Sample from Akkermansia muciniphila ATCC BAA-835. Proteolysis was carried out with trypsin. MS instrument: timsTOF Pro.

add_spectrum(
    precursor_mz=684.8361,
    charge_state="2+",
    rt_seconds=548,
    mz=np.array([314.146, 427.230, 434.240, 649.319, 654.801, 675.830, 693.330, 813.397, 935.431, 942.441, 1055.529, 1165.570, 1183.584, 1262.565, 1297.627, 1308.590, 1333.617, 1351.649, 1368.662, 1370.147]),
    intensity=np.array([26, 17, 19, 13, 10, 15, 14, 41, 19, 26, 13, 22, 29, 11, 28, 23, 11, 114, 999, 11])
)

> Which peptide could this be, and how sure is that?
ANQLEHGGQWTK
Posterior probability: 0.99

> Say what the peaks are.
314.146  b3
427.230  b4
434.240  y3
649.319  y11++
675.830  p-H2O++
693.330  b6
813.397  y7
935.431  b9
942.441  y8
1055.529  y9
1165.570  y10-H2O
1183.584  y10
1297.627  y11
1368.662  p

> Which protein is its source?
5-oxopent-3-ene-1,2,5-tricarboxylate decarboxylase (Amuc_0064, B2ULC0), residues 169 to 180.

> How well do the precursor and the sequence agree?
A theoretical m/z of 684.8364 puts the error at -0.4 ppm.